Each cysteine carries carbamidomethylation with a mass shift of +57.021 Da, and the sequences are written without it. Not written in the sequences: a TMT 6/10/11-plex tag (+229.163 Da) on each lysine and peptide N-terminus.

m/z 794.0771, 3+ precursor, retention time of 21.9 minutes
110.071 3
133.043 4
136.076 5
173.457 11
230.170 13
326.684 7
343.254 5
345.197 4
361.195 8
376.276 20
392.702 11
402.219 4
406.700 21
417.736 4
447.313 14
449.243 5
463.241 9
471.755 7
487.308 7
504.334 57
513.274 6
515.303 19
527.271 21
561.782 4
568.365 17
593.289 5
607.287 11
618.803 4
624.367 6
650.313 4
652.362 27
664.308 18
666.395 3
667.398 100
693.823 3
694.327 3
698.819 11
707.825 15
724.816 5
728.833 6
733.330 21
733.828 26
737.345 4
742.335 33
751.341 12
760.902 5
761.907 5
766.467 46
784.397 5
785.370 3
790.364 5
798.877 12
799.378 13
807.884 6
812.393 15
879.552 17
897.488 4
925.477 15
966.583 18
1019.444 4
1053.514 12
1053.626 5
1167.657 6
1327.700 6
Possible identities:
1) DGIHCLQCNSSLVYGAK [0.99]
Modified residues: only the fixed ones
Chemical formula: C96[13C]8H168N26[15N]2O31S2
Theoretical neutral mass: 2379.2081 Da
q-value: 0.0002
Organism: Homo sapiens
Order not shown by the fragments: none
Peak labels:
110.071 3 imm. H
133.043 4 imm. C(cam)
136.076 5 imm. Y
173.457 11 ?
230.170 13 whole tag
326.684 7 b(4)++
343.254 5 ?
345.197 4 b(1)
361.195 8 ?
376.276 20 y(1)
392.702 11 ?
402.219 4 b(2)
406.700 21 b(5)++
417.736 4 ?
447.313 14 y(2)
449.243 5 ?
463.241 9 b(6)++
471.755 7 ?
487.308 7 a(3)
504.334 57 y(3)
513.274 6 ?
515.303 19 b(3)
527.271 21 b(7)++
561.782 4 ?
568.365 17 ?
593.289 5 ?
607.287 11 b(8)++
618.803 4 ?
624.367 6 a(4)
650.313 4 ?
652.362 27 b(4)
664.308 18 b(9)++
666.395 3 ?
667.398 100 y(4)
693.823 3 ?
694.327 3 ?
698.819 11 b(10)-H2O++
707.825 15 b(10)++
724.816 5 ?
728.833 6 ?
733.330 21 ?
733.828 26 ?
737.345 4 ?
742.335 33 b(11)-H2O++
751.341 12 b(11)++
760.902 5 ?
761.907 5 ?
766.467 46 y(5)
784.397 5 a(5)
785.370 3 ?
790.364 5 ?
798.877 12 b(12)-H2O++
799.378 13 b(12)-H2O++ M+1
807.884 6 b(12)++
812.393 15 b(5)
879.552 17 y(6)
897.488 4 a(6)
925.477 15 b(6)
966.583 18 y(7)
1019.444 4 ?
1053.514 12 ?
1053.626 5 ?
1167.657 6 y(9)
1327.700 6 y(10)

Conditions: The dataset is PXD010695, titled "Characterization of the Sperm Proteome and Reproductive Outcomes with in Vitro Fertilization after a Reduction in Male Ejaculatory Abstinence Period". Sample origin: Homo sapiens. Sample conditions: material: sperm from semen; clinical group: normal. The sample was digested using trypsin. Tandem mass spectra were obtained on Orbitrap Fusion by means of HCD fragmentation.